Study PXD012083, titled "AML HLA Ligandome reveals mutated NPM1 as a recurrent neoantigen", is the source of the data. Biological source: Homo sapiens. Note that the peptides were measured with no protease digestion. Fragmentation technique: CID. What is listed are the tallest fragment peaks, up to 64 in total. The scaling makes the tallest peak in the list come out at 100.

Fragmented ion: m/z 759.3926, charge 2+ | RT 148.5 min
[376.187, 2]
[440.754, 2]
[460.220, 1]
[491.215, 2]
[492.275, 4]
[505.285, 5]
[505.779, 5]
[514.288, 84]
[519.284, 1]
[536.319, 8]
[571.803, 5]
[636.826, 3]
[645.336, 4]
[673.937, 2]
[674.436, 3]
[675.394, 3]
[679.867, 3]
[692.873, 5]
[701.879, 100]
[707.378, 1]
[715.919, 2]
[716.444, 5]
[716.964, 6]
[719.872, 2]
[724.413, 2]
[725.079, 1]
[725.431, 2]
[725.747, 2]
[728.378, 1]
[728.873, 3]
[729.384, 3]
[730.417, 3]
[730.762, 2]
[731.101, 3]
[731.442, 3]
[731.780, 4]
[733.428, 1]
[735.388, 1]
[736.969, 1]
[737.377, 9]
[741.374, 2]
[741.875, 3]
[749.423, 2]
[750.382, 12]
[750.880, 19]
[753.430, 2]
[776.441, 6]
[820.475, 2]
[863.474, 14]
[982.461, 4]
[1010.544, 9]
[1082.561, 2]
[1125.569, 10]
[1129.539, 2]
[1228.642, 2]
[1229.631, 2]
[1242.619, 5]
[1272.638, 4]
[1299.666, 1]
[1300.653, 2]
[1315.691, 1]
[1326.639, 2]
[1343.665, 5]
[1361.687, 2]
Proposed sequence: DLFDFSTRFITR
Chance of being right: 0.99
Modified residues: none
Elemental formula: C70H104N18O20
Error: +2.1 ppm
Intensity explained: 77%
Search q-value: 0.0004
Protein's organism: Homo sapiens
Annotation: y11++ 701.879, y8++ 514.288, parent-NH3++ 750.880, y7-NH3 863.474, parent-H2O++ 750.382, y9-NH3 1125.569, y8-NH3 1010.544, y4 536.319, y6-NH3 776.441, y8-NH3++ 505.779, y8-H2O++ 505.285, b11 1343.665, y9++ 571.803, y11-H2O++ 692.873, b10 1242.619, y10++ 645.336, y10-NH3 1272.638, b8 982.461, y5-NH3 675.394, y10-NH3++ 636.826, b4 491.215, b9 1129.539, b11-NH3 1326.639, y7++ 440.754, b3 376.187